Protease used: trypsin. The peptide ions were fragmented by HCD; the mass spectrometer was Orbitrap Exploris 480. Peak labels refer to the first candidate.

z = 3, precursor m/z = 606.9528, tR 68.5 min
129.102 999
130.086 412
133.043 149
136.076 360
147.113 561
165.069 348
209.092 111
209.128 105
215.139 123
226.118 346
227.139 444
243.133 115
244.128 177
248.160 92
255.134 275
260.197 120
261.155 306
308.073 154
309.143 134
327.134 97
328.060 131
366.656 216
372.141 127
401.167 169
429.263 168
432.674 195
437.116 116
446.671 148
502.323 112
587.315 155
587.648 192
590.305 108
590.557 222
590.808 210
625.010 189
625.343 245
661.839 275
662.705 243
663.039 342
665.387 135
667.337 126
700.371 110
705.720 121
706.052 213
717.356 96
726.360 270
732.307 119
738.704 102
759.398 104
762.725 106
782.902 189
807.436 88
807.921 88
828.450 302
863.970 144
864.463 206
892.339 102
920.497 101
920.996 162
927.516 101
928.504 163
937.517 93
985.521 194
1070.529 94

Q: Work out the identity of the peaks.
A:
y1 +K 147.11
y2 +I 260.20
y4 +LE 502.32
y5 +Y 665.39
y6 +Y 828.45
y7 +V 927.52
b5++ 309.14
b6 +D 732.31
b6++ 366.66
b7 +C(cam) 892.34
b7++ 446.67
y1-H2O 129.10
y1-NH3 130.09
y8-NH3 1070.53
b3-H2O 372.14
immonium C(cam) 133.04
immonium Y 136.08

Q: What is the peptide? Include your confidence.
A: HDHLNDC(cam)VYYLEIK
How sure: 99%
Could also be: none close

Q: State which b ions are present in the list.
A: b5, b6 and b7.

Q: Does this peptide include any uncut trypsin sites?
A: Count: 0.

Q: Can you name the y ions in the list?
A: y1, y2, y4, y5, y6 and y7.